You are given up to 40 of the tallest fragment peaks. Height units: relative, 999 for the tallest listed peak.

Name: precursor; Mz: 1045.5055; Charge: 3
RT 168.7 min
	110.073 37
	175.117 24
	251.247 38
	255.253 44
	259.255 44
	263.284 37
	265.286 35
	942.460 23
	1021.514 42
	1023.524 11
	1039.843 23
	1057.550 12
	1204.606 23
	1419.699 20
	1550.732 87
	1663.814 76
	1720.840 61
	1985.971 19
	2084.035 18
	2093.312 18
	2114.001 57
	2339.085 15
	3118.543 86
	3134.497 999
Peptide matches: {"[+304.2071]-LDWSHNFTNMLGYTEPQFTELMR": "90%"}
Formula: C135[13C]7H209N33[15N]2O41S2; Monoisotopic mass: 3133.4962 Da; Mass error: -0.5 ppm; Intensity explained: 81%; Cleavages seen: 10 of 22; Residues whose order the peaks leave open: L1-N6, T8-N9, T14-E15, P16-Q17, F18-M22
Identified fragments: 175.117: y1, 1021.514: y8, 1057.550: b6, 1204.606: b7, 1419.699: b9, 1550.732: b10, 1663.814: b11, 1720.840: b12, 942.460: b13++, 2114.001: b15, 2339.085: b17, 1039.843: precursor-NH3+++, 3134.497: precursor, 110.073: H immonium

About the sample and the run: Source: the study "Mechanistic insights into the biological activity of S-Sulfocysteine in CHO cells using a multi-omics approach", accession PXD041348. Sampled organism(s): Cricetulus griseus. Recorded for this sample: run type: fraction series; strain: CHO-K1 GS; material: cells; extract: tryptic peptides, high pH reversed-phase fraction; fraction: fraction 4. Digestion: trypsin. Mass spectrometer: timsTOF Pro.